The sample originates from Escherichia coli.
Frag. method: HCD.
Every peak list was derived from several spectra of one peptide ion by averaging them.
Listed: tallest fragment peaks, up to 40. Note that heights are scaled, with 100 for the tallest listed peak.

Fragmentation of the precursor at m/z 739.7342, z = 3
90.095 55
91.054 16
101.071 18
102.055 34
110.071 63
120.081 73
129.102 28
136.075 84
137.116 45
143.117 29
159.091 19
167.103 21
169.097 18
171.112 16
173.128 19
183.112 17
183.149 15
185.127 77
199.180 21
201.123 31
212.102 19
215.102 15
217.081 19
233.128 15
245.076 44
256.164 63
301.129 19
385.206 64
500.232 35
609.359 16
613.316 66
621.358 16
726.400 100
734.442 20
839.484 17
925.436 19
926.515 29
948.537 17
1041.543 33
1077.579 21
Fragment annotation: E immonium at 102.055 | H immonium at 110.071 | Y immonium at 136.075 | internal SI-CO at 173.128 | internal SI-H2O at 183.112 | y1 at 185.127 | internal SI at 201.123 | internal VD at 215.102 | internal DE-CO at 217.081 | internal DE at 245.076 | y2 at 256.164 | internal HY at 301.129 | y3 at 385.206 | y4 at 500.232 | y5 at 613.316 | b5 at 621.358 | y6 at 726.400 | b6 at 734.442 | y7 at 839.484 | y8 at 926.515 | b8 at 948.537 | y9 at 1041.543 | b9 at 1077.579
Top candidate: K[+8.0142]LHYALVDEVDSILIDEAR[+10.0083]
Chance of being right: 0.99
Runners-up: none
Modifications: a heavy SILAC label on K1 and a heavy SILAC label on R19 | Molecular formula: C86[13C]12H159N19[15N]6O32 | Theoretical neutral mass: 2216.1808 Da | Explained intensity: 67% | Backbone bonds with an ion: 13 of 18 | Protein: Protein translocase subunit SecA (secA, P10408) | Species: Escherichia coli | Residues the ladder does not order: K1-A5, V7-D8